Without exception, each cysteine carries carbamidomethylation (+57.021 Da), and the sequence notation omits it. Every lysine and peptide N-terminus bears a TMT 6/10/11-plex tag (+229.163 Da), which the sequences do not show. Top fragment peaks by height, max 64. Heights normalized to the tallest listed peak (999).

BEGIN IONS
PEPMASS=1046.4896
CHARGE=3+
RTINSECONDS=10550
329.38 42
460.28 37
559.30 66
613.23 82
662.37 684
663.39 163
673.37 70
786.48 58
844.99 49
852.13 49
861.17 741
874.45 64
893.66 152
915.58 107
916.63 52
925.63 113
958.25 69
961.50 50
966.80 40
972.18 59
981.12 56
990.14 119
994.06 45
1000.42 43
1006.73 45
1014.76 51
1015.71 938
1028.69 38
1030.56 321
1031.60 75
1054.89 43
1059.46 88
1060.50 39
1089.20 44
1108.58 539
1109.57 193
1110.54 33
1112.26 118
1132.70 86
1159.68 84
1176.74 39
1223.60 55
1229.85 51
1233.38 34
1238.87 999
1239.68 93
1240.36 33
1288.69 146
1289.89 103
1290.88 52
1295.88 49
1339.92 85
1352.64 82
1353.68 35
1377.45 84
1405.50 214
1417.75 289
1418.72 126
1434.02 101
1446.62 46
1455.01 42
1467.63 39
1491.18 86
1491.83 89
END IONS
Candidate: VMVNLEDEEEPRDEDFSPDGGYIPR, probability 0.99
Chemical formula: C132[13C]4H206N33[15N]O49S
Calculated mass: 3136.4498 Da
Mass error: -0.9 ppm
Source protein: Thioredoxin domain-containing protein 12 (Txndc12, Q498E0)
Measured neutral mass: 3136.447 Da
Stretches of unproven order: P11-R12, P18-D19, P24-R25
Marked peaks: 329.38: b1 | 460.28: b2 | 559.30: b3 | 662.37: y6 | 663.39: y6 M+1 | 673.37: b4 | 786.48: b5 | 861.17: y15^2+ | 874.45: y8 | 893.66: b13^2+ | 915.58: b6 | 916.63: b6 M+1 | 925.63: y16^2+ | 958.25: b14^2+ | 961.50: y9 | 981.12: y17-H2O^2+ | 990.14: y17^2+ | 1015.71: b15^2+ | 1030.56: b7 | 1031.60: b7 M+1 | 1089.20: b16^2+ | 1108.58: y10 | 1109.57: y10 M+1 | 1112.26: y19^2+ | 1132.70: b17^2+ | 1159.68: b8 | 1176.74: y20^2+ | 1223.60: y11 | 1233.38: y21^2+ | 1238.87: b19^2+ | 1288.69: b9 | 1289.89: b9 M+1 | 1295.88: b21^2+ | 1339.92: y23^2+ | 1352.64: y12 | 1353.68: y12 M+1 | 1377.45: b22^2+ | 1405.50: y24^2+ | 1417.75: b10 | 1418.72: b10 M+1 | 1434.02: b23^2+ | 1467.63: y13

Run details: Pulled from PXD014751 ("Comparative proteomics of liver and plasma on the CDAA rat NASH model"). The origin of the sample is Rattus norvegicus. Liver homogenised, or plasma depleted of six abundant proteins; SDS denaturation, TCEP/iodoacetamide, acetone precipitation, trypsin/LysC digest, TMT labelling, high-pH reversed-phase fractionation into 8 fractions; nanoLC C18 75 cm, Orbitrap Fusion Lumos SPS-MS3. Conditions of this sample: strain: Han Wistar (RjHan:WI); time: 12 weeks on diet; diet: CDAA and CSAA animals mixed in one TMT plex. The proteins had been digested by trypsin. The fragmentation method was CID, and the measurements were made on Orbitrap Fusion Lumos. Expect fragment mass errors of up to 0.5 m/z.